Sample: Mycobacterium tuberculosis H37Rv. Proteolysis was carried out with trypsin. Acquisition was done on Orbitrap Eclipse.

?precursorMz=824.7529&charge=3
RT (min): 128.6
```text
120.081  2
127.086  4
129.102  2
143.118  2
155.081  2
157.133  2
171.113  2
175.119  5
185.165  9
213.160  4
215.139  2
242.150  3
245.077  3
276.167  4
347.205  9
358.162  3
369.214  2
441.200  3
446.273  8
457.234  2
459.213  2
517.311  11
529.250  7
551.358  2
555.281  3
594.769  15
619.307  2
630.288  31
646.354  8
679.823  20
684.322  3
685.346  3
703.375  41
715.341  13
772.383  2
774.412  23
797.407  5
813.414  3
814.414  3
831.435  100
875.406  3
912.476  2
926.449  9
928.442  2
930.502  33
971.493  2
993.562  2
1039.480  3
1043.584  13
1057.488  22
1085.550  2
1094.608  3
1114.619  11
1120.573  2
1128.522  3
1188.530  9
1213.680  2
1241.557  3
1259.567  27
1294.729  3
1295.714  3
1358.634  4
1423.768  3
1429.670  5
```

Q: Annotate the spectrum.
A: y1 (175.119); y2 (276.167); y3 (347.205); y4 (446.273); y5 (517.311); y6 (646.354); y7 (703.375); y8 (774.412); y9 (831.435); y10 (930.502); y11 (1043.584); y12 (1114.619); b2 (155.081); b4 (369.214); b6 (555.281); b7 (684.322); b8 (797.407); b9 (926.449); b10 (1057.488); b11 (1188.530); b12 (1259.567); b13 (1358.634); b14 (1429.670); y9-NH3 (814.414); b10-H2O (1039.480); b12-H2O (1241.557); a2 (127.086); AV-CO internal (143.118); AV internal (171.113); LV-CO internal (185.165); LV internal (213.160); LT internal (215.139); AVA internal (242.150)

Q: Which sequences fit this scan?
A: GPLTDAEIEMMAVALVGAGEAVATR - 0.98

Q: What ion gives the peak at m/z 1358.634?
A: m/z 1358.634 is b13: the first 13 residues (GPLTDAEIEMMAV), charge 1+.